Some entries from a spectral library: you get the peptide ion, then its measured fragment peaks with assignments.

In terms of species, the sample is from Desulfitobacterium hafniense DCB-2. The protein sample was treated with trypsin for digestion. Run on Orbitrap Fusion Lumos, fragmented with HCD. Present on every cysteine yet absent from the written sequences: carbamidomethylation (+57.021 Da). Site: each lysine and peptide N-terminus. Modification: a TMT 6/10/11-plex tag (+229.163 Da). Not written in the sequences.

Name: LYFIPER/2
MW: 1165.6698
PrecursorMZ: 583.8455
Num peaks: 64
116.071 6
120.081 13 immonium F
136.076 40 immonium Y
146.061 4
158.093 7 y1-NH3
173.150 8
175.120 39 y1
178.251 20
186.154 8
199.109 7
226.120 4
227.104 11
230.171 100 whole tag
248.645 15
277.156 4
283.145 4
301.246 6
311.141 6
315.261 22 a1
329.241 9
343.257 44 b1
344.215 11
376.278 36
384.190 27 y3-NH3
401.217 15 y3
403.164 5
433.300 27
442.325 8
456.342 29
473.332 40
477.326 5
478.328 6 a2
485.332 6
496.283 8
498.275 4
506.321 35 b2
513.363 4
514.302 6 y4
546.386 7
548.277 4
556.407 5
586.298 12
605.390 19
614.374 11
625.395 9 a3
632.386 26
653.390 45 b3
657.335 7
661.371 5 y5
704.458 9
738.478 5 a4
745.471 18
766.474 17 b4
796.482 9
796.948 4
797.484 11
824.434 16 y6
832.517 4
844.540 7
937.518 7
960.546 4
1008.523 10
1009.519 14
1011.564 40
Match confidence: 0.98

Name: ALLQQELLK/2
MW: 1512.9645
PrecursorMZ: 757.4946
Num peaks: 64
141.374 3
155.082 7
156.319 3
158.093 5
159.900 4
167.919 3
173.150 6
175.120 11
175.308 4
176.161 7
178.248 7
178.254 51
184.398 3
186.154 6
188.161 9
203.095 3
224.500 3
230.171 100 whole tag
230.179 8
248.182 4
272.107 4
273.214 20 a1
298.177 4
301.209 39 b1
315.263 4
329.242 4
334.230 5
343.255 4
369.143 5
371.196 6 int(QEL)
376.278 30 y1
386.169 5 int(QQE)
386.299 11 a2
414.294 54 b2
481.615 4
489.364 24 y2
515.297 5
527.379 27 b3
559.314 6
579.819 14
602.449 16 y3
628.449 4
655.438 15 b4
731.493 11 y4
739.431 6
783.498 14 b5
786.459 8
842.520 5 y5-NH3
859.552 7 y5
912.539 24 b6
970.581 10 y6-NH3
987.608 9 y6
1013.585 5
1025.623 13 b7
1100.693 9 y7
1138.713 9 b8
1184.712 4
1213.777 9 y8
1284.819 5
1355.738 7
1355.852 11
1359.868 8
1363.431 5
1388.753 8
Match confidence: 0.99

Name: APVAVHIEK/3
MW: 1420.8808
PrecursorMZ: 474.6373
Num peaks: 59
110.072 82 immonium H
110.075 3
110.076 2
166.062 3
169.134 4 int(PV-CO)
173.150 2
176.161 2
178.135 2
178.251 2
186.154 1
188.161 1
197.129 4 int(PV)
209.141 2 int(VH-CO)
220.109 1
223.156 16 int(HI-CO)
230.171 24 whole tag
230.178 1
235.172 1
237.136 4 int(VH)
251.152 7 int(HI)
268.167 8 int(PVA)
273.214 7 a1
301.209 33 b1
308.173 2 int(AVH)
329.184 1
339.241 2
362.185 2
367.235 2 int(PVAV)
376.278 25 y1
378.237 13 y4(2+)
388.755 1
398.263 4 b2
402.753 9 b6(2+)
463.289 1 y6(2+)
469.337 9 a3
476.300 1
487.311 6 y2-H2O
496.349 2
497.332 30 b3
504.295 1 int(PVAVH)
504.320 1
505.322 69 y2
515.306 1
524.381 1
540.375 13 a4
561.351 1 y8(2+)
567.367 2
568.370 100 b4
600.396 1 y3-H2O
617.403 1
618.406 57 y3
628.391 2
632.890 1
639.443 14 a5
667.438 62 b5
755.466 15 y4
804.498 3 b6
854.534 2 y5
925.573 1 y6
Match confidence: 0.99

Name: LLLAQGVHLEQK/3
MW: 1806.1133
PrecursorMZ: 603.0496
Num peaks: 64
101.072 4 immonium Q
110.072 100 immonium H
110.075 2
166.062 3
176.161 2
178.252 11
186.088 3 int(QG)
188.161 3
200.104 3 int(AQ)
209.141 3 int(VH-CO)
223.157 18 int(HL-CO)
227.177 4 int(LL)
230.172 45 whole tag
237.136 4 int(VH)
251.152 21 int(HL)
257.126 3 int(AQG)
276.147 2
294.158 4 int(GVH)
315.262 10 a1
320.736 8
343.257 27 b1
362.185 7 int(HLE-H2O)
376.278 27 y1
380.195 3 int(HLE)
384.766 3
413.276 9
414.295 6
428.347 4 a2
433.261 2 y5-H2O(2+)
442.267 19 y5(2+)
456.342 36 b2
487.311 8 y2-NH3
504.338 42 y2
517.343 5
517.845 6
531.341 15 b8(2+)
531.842 15 b8(2+) iso1
541.431 4 a3
569.426 48 b3
588.888 3
597.713 3
612.468 2 a4
615.370 12 y3-H2O
624.432 7
633.381 78 y3
640.464 39 b4
652.404 4 b10(2+)
657.491 4
716.435 2 b11(2+)
723.383 2
740.528 5 a5
746.466 66 y4
768.523 24 b5
782.556 2
797.551 2 a6
825.545 85 b6
826.008 7
828.013 3
883.525 22 y5
896.619 16 a7
924.613 51 b7
1039.617 5 y7
1061.671 3 b8
1239.713 2
Match confidence: 0.99

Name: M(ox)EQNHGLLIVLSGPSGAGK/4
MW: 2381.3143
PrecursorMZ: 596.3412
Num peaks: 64
110.072 6 immonium H
155.082 4 int(GP)
157.098 11 int(PS-CO)
167.083 6 int(PS-H2O)
178.251 4
183.114 2
185.093 5 int(PS)
224.104 9 int(SGP-H2O)
230.172 12 whole tag
242.115 6 int(SGP)
284.199 2 int(GLL)
311.137 2
315.695 2 y5-H2O(2+)
373.227 11 y6(2+)
376.278 11 y1
397.214 4
411.212 4
429.213 11
433.300 66 y2
439.723 19
443.211 15 b5(2+)
457.725 3
463.209 4 b6-NH3(2+)
471.722 65 b6(2+)
482.268 6
496.265 19
504.338 27 y3
506.253 2 b2
514.267 19
519.259 2 b7-H2O(2+)
519.752 4 b7-NH3(2+)
527.765 2
528.264 85 b7(2+)
538.810 3
552.807 19
561.360 51 y4
570.809 14
575.800 2 b8-H2O(2+)
576.293 3 b8-NH3(2+)
584.806 100 b8(2+)
609.350 7
627.351 13
630.381 6 y5-H2O
634.310 2 b3
641.349 45 b9(2+)
648.392 43 y5
658.376 9
676.886 2
684.356 7 b4-CH4SO
690.883 22 b10(2+)
727.435 2 y6-H2O
745.445 11 y6
747.427 3 b11(2+)
748.354 9 b4
781.937 3 b12-H2O(2+)
802.467 4 y7
810.446 2 b13-H2O(2+)
821.415 2 b5-CH4SO
871.488 2 y8-H2O
878.436 2 b6-CH4SO
885.413 4 b5
889.500 4 y8
1055.519 2 b7
1168.605 2 b8
Match confidence: 0.99